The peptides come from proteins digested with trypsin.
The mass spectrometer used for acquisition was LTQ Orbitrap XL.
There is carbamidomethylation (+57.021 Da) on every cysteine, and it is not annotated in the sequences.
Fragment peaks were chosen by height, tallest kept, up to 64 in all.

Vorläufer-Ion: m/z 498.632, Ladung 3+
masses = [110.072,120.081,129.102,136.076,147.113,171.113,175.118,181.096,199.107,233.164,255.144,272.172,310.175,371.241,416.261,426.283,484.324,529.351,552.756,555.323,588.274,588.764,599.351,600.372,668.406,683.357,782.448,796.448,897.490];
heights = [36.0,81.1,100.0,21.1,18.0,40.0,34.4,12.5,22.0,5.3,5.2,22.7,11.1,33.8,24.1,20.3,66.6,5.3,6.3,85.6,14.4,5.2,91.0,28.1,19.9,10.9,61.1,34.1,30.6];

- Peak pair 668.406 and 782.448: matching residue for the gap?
  The residue mass of asparagine (N) is 114.043, which matches the gap of 114.042.

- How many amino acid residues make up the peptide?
  Its length is 13 residues.

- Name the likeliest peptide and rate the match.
  - RVAVELNLDIVPR: almost certain, 99%

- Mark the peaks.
  120.081 b2-NH3 2+; 171.113 int(VA); 175.118 y1; 255.144 y2-NH3; 272.172 y2; 371.241 y3; 426.283 b4; 484.324 y4; 555.323 b5; 599.351 y5; 668.406 b6; 782.448 b7